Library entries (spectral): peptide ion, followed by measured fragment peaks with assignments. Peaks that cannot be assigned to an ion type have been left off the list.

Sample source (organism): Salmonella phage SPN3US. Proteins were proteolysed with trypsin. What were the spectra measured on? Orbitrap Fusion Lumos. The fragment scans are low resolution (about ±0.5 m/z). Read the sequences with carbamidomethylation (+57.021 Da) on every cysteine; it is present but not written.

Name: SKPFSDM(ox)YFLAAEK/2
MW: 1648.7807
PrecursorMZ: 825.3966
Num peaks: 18
120.13 19 F immonium
129.08 100 y1-H2O
136.06 10 Y immonium
147.12 29 y1
216.11 25 b2
258.08 14 y2-H2O
276.15 18 y2
296.11 15 b3-NH3
347.15 18 y3
401.16 9 y4-NH3
418.27 24 y4
531.32 16 y5
645.36 10 b6-NH3
678.43 11 y6
717.87 74 y12++
816.55 63 precursor-H2O++
841.37 11 y7
1190.38 17 y10
How sure: 99%

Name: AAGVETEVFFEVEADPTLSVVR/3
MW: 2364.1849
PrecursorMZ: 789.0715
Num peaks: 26
120.15 50 F immonium
157.04 8 y1-H2O
175.13 23 y1
187.10 11 y3++
200.15 9 b3
271.15 13 a4
299.22 10 b4
373.23 9 y3
386.38 35 y7++
460.30 20 y4
573.39 10 y5
658.27 10 b7
674.43 18 y6
705.26 8 b13++
757.40 23 b8
758.31 8 b8 13C
771.44 100 y7
772.41 36 y7 13C
886.48 30 y8
887.54 15 y8 13C
904.42 13 b9
957.57 25 y9
958.52 14 y9 13C
1051.43 11 b10
1086.56 15 y10
1180.47 8 b11
How sure: 99%